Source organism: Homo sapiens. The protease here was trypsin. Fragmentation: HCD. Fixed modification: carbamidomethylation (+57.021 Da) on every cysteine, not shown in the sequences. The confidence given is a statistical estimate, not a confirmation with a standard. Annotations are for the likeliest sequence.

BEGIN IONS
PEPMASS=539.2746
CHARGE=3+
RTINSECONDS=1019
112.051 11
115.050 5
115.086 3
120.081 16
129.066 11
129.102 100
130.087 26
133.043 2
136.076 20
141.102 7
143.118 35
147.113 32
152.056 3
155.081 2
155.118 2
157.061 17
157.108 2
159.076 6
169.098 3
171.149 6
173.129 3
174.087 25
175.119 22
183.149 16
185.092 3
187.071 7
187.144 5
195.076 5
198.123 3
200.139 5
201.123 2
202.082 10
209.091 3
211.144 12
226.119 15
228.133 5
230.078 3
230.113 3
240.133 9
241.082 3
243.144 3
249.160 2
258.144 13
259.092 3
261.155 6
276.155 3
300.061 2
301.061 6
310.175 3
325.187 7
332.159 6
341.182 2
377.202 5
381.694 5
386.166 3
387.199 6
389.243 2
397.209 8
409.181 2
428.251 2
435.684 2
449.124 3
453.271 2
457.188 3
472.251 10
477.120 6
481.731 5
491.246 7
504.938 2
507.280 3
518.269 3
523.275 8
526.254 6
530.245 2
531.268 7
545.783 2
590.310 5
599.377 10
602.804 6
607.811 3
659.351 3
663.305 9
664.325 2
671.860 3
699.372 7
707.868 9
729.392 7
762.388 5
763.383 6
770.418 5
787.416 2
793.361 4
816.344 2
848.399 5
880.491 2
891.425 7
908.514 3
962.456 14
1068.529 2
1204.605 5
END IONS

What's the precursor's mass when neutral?
1614.802 Da, from (m/z − 1.00728) × 3.

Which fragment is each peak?
147.113 -> y1 +K; 310.175 -> y2 +Y; 397.209 -> y3 +S; 663.305 -> y5 +HE; 332.159 -> y5^2; 762.388 -> y6 +V; 381.694 -> y6^2; 891.425 -> y7 +E; 962.456 -> y8 +A; 481.731 -> y8^2; 1204.605 -> y10 +NK; 602.804 -> y10^2; 659.351 -> y11^2 +L; 707.868 -> y12^2 +P; 472.251 -> y12^3; 202.082 -> b2 +NS; 526.254 -> b5 +PLN; 545.783 -> b10^2; 129.102 -> y1-18; 130.087 -> y1-17; 174.087 -> a2; 325.187 -> PLN internal; 428.251 -> KAEV internal; 136.076 -> imm. Y

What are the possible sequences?
#1 NSPLNKAEVHESYK (confidence 99%)